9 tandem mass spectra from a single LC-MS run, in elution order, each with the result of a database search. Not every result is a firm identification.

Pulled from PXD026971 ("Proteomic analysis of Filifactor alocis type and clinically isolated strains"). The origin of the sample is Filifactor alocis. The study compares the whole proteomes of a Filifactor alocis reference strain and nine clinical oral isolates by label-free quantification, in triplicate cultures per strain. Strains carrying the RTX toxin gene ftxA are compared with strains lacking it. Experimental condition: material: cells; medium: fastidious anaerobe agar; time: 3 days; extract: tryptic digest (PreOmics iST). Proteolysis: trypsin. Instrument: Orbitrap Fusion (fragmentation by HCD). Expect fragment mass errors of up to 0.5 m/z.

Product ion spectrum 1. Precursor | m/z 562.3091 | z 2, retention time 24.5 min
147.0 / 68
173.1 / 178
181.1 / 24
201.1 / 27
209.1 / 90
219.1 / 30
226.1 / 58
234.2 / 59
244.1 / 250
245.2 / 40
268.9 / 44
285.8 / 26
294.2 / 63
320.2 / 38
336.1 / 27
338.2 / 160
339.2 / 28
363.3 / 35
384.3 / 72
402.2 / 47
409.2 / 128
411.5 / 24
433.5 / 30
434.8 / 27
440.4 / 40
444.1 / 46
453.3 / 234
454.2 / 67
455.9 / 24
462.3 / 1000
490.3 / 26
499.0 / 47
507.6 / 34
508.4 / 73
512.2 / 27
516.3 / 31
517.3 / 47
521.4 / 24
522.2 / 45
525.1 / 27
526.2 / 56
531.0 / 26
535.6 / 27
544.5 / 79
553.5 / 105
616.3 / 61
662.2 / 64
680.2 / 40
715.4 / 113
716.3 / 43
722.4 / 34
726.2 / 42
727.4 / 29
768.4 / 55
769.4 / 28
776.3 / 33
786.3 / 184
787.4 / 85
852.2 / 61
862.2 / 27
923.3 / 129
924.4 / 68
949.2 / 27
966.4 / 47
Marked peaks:
y9^2+	462.3
y2	244.1
y9-H2O^2+	453.3
y8	786.3
a2	173.1
b3	338.2
y9	923.3
b4	409.2
y7	715.4
p-H2O^2+	553.5
y8 isotope	787.4
y4-H2O	384.3
y1	147.0
y9 isotope	924.4
y6	616.3
y2-H2O	226.1
y8-H2O	768.4
y5	517.3
y4	402.2
y7 isotope	716.3
b3-H2O	320.2
b7	722.4
b2	201.1
b5-H2O	490.3
Candidate: TVHAVVN(+0.98)GTPK (0.98)
Elemental formula: C49H82N14O16 | Backbone bonds with an ion: 8 of 10 | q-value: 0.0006

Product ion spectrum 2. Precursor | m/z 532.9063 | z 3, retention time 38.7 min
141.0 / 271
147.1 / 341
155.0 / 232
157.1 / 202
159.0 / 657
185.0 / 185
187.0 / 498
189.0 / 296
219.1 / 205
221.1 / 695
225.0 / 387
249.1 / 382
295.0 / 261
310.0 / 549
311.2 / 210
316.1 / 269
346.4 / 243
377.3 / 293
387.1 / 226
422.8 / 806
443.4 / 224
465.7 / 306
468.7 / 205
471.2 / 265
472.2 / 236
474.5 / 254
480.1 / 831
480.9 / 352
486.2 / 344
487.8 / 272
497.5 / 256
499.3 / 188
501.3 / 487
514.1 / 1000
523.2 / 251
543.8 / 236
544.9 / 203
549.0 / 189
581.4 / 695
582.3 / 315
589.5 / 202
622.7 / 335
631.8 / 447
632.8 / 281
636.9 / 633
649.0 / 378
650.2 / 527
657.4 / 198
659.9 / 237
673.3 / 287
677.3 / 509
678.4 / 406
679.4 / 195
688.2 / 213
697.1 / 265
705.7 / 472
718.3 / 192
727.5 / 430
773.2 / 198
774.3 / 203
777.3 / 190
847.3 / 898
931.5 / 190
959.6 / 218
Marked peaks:
y8^2+	480.1
y7^2+	422.8
y10^2+	581.4
a2	159.0
y2	310.0
b2	187.0
y12^2+	705.7
y11^2+	631.8
y1	147.1
y6	773.2
Candidate: GEM(+15.99)TSDDAHNLVYK at M+1 (0.99)
Elemental formula: C66H102N18O26S | Backbone bonds with an ion: 8 of 13 | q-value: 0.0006

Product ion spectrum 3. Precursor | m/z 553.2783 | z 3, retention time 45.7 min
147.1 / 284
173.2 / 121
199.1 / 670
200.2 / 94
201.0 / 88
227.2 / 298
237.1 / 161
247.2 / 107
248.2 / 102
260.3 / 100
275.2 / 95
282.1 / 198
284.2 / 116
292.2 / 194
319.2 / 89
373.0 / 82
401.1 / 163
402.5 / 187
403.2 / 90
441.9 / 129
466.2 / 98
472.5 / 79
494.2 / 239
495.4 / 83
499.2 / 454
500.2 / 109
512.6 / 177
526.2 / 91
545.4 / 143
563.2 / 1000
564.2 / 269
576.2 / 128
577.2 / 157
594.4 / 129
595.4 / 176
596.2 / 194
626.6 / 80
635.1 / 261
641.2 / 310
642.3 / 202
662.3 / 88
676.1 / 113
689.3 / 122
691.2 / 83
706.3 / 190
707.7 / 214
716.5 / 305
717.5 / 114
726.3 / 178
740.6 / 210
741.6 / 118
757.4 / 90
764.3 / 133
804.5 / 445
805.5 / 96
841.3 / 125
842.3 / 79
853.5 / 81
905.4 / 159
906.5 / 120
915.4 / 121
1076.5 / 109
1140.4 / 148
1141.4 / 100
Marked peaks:
y5	563.2
a2	199.1
b7	804.5
y12^2+	716.5
b2	227.2
y1	147.1
y5 isotope	564.2
y11^2+	635.1
y5^2+	282.1
y6	726.3
y10	1140.4
y10 isotope	1141.4
y4	466.2
b7 isotope	805.5
b7^2+	403.2
y3	319.2
y11-NH3^2+	626.6
Candidate: ILYKN(+0.98)GNQYPM(+15.99)ATK (0.50) or ILYKNGN(+0.98)QYPM(+15.99)ATK (0.45)

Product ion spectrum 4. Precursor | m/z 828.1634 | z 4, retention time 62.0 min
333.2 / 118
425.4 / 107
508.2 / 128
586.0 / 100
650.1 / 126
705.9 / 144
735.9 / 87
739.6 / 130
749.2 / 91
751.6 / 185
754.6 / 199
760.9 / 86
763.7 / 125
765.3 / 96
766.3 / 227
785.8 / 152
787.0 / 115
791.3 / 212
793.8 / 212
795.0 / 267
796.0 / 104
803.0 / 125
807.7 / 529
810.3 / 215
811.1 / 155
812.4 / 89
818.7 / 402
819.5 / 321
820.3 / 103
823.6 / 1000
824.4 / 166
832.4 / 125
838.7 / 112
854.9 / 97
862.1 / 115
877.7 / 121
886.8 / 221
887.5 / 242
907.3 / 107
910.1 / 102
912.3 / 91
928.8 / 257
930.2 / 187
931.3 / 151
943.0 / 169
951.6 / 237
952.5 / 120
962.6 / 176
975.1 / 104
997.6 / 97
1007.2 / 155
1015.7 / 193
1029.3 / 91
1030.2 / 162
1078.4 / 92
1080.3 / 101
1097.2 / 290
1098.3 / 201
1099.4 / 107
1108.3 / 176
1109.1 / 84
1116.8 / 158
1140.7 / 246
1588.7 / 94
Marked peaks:
p-H2O^4+	823.6
y19^2+	1097.2
y25^3+	928.8
y20^2+	1140.7
y17^2+	951.6
y18^2+	1015.7
b9 or b25-H2O^3+	930.2
b20^2+	1116.8
b5-H2O	508.2
y6	650.1
y3	333.2
b17^2+	910.1
b8-H2O	765.3
y20^3+	760.9
Candidate: ETGHTGVTFVSYQEGKPIYHTNIVM(+15.99)GIGEK at M+1 (0.80) or ETGHTGVTFVSYQEGKPIYHTN(+0.98)IVM(+15.99)GIGEK (0.05)

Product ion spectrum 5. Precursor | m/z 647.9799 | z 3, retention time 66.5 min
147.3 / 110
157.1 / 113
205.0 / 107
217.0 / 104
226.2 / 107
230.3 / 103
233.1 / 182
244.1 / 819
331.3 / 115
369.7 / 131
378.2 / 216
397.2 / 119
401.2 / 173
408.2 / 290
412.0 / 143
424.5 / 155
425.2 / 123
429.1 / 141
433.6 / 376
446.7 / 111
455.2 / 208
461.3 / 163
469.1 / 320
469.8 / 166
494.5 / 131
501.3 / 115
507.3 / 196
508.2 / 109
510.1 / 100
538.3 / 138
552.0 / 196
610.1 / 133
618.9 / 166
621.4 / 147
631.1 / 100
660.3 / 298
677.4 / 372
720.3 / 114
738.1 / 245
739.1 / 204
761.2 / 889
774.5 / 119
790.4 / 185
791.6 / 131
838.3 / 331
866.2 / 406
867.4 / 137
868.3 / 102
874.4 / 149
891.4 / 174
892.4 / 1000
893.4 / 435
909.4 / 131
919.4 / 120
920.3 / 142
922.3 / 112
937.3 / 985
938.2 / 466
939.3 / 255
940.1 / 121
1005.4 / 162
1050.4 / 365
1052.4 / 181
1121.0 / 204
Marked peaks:
y8	892.4
b9	937.3
y7	761.2
y2	244.1
b9 isotope	938.2
y8 isotope	893.4
b8	866.2
b8^2+	433.6
b10	1050.4
a8	838.3
b9^2+	469.1
y6	660.3
y9	1005.4
b8 isotope	867.4
b7^2+	369.7
b7-H2O	720.3
y8^2+	446.7
Candidate: DN(+0.98)GHIAEQAIMTTDTVPK (0.90)
Elemental formula: C81H132N22O31S | Backbone bonds with an ion: 7 of 17 | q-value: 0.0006

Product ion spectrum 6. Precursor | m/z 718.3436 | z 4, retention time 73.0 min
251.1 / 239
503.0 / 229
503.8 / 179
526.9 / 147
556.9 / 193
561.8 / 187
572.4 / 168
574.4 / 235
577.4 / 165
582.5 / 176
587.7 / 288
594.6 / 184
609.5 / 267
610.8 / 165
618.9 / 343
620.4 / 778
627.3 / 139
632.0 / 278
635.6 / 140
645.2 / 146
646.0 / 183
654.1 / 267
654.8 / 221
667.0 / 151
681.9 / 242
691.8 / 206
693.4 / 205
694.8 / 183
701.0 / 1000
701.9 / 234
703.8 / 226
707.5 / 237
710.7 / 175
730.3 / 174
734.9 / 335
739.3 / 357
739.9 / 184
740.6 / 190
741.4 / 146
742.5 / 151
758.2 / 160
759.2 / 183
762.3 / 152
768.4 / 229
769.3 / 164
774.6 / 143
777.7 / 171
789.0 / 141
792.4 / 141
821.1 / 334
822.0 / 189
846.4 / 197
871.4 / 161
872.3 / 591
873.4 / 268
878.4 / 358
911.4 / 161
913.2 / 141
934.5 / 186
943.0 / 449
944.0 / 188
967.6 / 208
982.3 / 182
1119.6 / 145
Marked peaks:
b8	872.3
y18^2+	943.0
y17^2+	878.4
y15^2+	739.3
y12^2+	618.9
y16^2+	821.1
b8 isotope	873.4
b2	251.1
y7	693.4
y14^2+	710.7
b6-H2O	577.4
b7	758.2
Candidate: IHGISSYNIEDYGLATASM(+15.99)HGSGLTMK at M+1 (0.65) or IHGISSYNIEDYGLATASMHGSGLTM(+15.99)K at M+1 (0.35)

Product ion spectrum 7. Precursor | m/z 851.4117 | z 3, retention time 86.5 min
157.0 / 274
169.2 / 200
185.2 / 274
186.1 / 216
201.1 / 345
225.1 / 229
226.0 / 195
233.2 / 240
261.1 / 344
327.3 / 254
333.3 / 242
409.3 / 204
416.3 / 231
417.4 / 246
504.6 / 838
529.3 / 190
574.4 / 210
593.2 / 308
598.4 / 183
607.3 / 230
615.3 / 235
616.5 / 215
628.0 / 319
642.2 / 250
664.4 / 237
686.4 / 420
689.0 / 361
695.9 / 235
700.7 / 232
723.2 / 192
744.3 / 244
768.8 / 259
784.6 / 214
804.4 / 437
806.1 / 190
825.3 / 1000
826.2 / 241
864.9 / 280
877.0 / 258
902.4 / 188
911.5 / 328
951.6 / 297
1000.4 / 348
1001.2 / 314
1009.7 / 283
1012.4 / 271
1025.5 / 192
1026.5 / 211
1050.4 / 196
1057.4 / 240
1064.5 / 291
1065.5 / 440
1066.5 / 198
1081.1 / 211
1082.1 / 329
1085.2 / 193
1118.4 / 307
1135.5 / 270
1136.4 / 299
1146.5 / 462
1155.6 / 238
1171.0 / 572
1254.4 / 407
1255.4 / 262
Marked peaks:
b8	825.3
y7	804.4
b13	1254.4
b13^2+	628.0
y8	951.6
y9	1064.5
y16^2+	864.9
y10	1135.5
b13 isotope	1255.4
y3	333.3
b8 isotope	826.2
b6	615.3
b2	225.1
y5	574.4
b11	1050.4
Candidate: SHAGFDPLPAGFGYAIM(+15.99)N(+0.98)DIQSVK (0.95)
Elemental formula: C115H170N28O36S | Backbone bonds with an ion: 11 of 23 | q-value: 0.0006

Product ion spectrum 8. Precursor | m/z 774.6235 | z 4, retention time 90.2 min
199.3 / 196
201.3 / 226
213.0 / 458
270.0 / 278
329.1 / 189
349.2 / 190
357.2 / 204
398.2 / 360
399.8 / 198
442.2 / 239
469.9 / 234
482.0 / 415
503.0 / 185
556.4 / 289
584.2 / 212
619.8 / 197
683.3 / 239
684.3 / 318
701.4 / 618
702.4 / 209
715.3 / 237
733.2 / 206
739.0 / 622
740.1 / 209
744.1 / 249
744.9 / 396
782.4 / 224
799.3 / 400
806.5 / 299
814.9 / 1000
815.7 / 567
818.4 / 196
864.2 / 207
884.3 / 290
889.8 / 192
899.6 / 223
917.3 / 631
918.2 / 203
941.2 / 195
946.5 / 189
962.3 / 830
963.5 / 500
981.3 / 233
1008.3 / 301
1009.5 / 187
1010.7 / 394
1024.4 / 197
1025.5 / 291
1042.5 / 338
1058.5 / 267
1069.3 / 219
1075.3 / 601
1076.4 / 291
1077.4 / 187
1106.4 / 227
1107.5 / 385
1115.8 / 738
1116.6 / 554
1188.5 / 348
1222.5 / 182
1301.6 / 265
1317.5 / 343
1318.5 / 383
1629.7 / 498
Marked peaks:
y14^2+	814.9
y8	962.3
y20^2+	1115.8
y16^2+	917.3
b7	701.4
y9	1075.3
y8 isotope	963.5
y7	799.3
b13	1318.5
y10	1188.5
y11	1317.5
y24^3+	884.3
y20^3+	744.1
b7-H2O	683.3
y17^2+	981.3
y20-H2O^2+	1106.4
y5	584.2
b7 isotope	702.4
b8	864.2
b14^2+	733.2
Candidate: QLMAEAGYPDGQGFPTIELLYNTNEGHK at M+2 (0.99)
Elemental formula: C137H205N35O45S | Backbone bonds with an ion: 13 of 27 | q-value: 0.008

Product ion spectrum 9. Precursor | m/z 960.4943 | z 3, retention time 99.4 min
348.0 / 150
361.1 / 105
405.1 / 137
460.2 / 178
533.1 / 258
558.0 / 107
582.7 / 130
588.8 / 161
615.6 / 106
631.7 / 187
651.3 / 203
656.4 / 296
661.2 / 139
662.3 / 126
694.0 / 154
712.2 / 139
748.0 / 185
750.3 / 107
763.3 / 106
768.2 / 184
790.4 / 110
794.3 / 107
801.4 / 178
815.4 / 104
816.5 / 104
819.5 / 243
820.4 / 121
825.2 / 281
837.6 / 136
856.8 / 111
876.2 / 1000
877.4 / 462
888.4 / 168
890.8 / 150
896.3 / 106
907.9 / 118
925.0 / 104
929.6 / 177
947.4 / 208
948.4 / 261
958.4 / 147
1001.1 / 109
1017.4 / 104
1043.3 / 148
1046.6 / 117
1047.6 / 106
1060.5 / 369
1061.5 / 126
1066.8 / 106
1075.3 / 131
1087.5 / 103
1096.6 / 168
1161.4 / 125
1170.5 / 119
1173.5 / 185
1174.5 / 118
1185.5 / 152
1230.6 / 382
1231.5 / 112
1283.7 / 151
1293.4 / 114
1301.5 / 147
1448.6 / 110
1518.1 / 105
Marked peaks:
y8	876.2
y8 isotope	877.4
y12	1230.6
y10	1060.5
y6	656.4
b9	948.4
y7	819.5
y9	947.4
y13^2+	651.3
y11	1173.5
y4	460.2
y7-H2O	801.4
y13-H2O	1283.7
b10-H2O or y10-NH3	1043.3
y13	1301.5
y7 isotope	820.4
y11 isotope	1174.5
y12 isotope	1231.5
b14	1448.6
b7	790.4
y3	361.1
Candidate: EYIGP(+15.99)VDTGIQGAMEAGILAGYPVVDVK at M+1 (0.80) or EYIGPVDTGIQGAM(+15.99)EAGILAGYPVVDVK at M+1 (0.20)